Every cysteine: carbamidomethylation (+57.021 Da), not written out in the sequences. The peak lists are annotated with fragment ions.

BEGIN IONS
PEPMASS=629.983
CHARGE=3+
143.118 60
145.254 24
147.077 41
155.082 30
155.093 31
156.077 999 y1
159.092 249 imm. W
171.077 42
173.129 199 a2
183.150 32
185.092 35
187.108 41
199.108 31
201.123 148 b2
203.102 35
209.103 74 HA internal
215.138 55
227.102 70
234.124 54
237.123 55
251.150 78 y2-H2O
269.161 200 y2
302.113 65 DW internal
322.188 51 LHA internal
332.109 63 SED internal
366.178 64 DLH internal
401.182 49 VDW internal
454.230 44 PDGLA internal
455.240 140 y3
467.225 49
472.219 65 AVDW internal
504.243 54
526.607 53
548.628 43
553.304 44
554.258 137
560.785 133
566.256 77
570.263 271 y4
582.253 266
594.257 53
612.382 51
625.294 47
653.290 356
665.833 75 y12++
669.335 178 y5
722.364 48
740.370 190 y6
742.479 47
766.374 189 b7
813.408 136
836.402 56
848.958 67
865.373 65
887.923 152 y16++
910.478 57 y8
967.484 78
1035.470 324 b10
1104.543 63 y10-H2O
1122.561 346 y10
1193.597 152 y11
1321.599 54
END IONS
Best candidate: ISEDLHAPDGLAVDWIH - good
Theoretical neutral mass: 1886.9163 Da; Cleavages seen: 13 of 16; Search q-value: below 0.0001; Protein: Low-density lipoprotein receptor (Ldlr, P35951); Precursor neutral mass: 1886.927 Da

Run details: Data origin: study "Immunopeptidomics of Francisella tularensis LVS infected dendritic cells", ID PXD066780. No enzymatic digestion preceded the measurement of these peptides. The experiment used Q Exactive as its mass spectrometer.